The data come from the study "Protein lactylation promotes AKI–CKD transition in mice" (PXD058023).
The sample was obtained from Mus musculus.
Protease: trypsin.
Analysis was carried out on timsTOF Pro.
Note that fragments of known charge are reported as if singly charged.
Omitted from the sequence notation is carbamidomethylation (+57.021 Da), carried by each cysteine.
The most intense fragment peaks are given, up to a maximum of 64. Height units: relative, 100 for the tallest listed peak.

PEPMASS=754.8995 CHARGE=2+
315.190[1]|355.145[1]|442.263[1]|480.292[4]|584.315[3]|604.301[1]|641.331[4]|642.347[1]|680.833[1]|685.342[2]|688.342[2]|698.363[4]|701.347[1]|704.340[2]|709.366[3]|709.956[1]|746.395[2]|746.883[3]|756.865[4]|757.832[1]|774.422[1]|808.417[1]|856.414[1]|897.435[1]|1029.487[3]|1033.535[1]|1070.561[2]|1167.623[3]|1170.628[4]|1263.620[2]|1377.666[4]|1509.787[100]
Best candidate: LNNPK(+86.04)FNDPHVK
Probability: 85%
Could also be: -
Modified residues: hydroxyisobutyrylation on K5
Chemical formula: C68H105N19O20
Theoretical neutral mass: 1507.7783 Da
Matched intensity: 21%
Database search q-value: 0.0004
Taxon: Mus musculus
Order not shown by the fragments: N7-D8, P9-H10, V11-K12
Interpreted peaks: y10 2+ 641.331 | y11-H2O 1377.666 | y11 2+ 698.363 | y4 480.292 | y9 1167.623 | y9 2+ 584.315 | b8 1029.487 | y6 709.366 | b10 1263.620 | prec-NH3 2+ 746.395 | y8 1070.561 | y7 856.414 | b7-NH3 897.435